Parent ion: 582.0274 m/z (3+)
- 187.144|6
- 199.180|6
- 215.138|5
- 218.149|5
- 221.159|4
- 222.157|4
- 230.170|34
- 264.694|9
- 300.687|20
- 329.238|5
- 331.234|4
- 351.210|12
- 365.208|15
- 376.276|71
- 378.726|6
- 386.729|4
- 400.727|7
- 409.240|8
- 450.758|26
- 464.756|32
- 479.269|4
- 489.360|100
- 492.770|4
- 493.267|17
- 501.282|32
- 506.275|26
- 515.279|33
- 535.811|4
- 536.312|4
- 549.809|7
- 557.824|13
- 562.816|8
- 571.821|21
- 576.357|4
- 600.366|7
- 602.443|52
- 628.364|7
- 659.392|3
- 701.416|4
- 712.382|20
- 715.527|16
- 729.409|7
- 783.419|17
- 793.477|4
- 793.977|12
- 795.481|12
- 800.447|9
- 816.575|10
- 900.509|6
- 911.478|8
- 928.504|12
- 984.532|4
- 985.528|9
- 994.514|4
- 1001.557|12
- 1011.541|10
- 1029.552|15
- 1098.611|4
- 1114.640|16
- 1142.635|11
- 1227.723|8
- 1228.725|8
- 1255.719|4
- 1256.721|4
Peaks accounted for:
| m/z | ion |
|---|---|
| 187.14 | int(TL-CO) |
| 215.14 | int(TL) |
| 230.17 | tag ion |
| 300.69 | b3^2 |
| 329.24 | b1 |
| 365.21 | b4^2 |
| 376.28 | y1 |
| 400.73 | b5^2 |
| 464.76 | b6^2 |
| 489.36 | y2 |
| 506.28 | b7-H2O^2 |
| 515.28 | b7^2 |
| 562.82 | b8-H2O^2 |
| 571.82 | b8^2 |
| 576.36 | parent-NH3^3 |
| 600.37 | b3 |
| 602.44 | y3 |
| 628.36 | b9^2 |
| 701.42 | a4 |
| 712.38 | b4-NH3 |
| 715.53 | y4 |
| 729.41 | b4 |
| 783.42 | b5-NH3 |
| 800.45 | b5 |
| 816.58 | y5 |
| 900.51 | a6 |
| 911.48 | b6-NH3 |
| 928.50 | b6 |
| 1001.56 | a7 |
| 1011.54 | b7-H2O |
| 1029.55 | b7 |
| 1114.64 | a8 |
| 1142.64 | b8 |
| 1227.72 | a9 |
| 1228.73 | a9 M+1 |
| 1255.72 | b9 |
| 1256.72 | b9 M+1 |
Candidates:
  (+229.16)-VRDEAQTLILK(+229.16)	99%
Formula: C72[13C]8H140N18[15N]2O22
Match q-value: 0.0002
Protein's organism: Homo sapiens
Measured neutral mass: 1743.060 Da
Order taken from the database: R2-D3

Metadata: Species in the dataset: Homo sapiens and Mus musculus. Cryo-pulverized tumors lysed in 8M urea, LysC/trypsin digested, TMT11 labelled, high-pH RP fractionated (96 to 25 fractions); Fe-NTA phosphopeptide enrichment; Easy-nLC 1200 with Orbitrap Fusion Lumos, HCD. Sample details: material: patient-derived xenograft tumor; clinical group: ER-positive breast cancer; fraction: 05. Proteolysis was carried out with trypsin. Fragmentation method: HCD.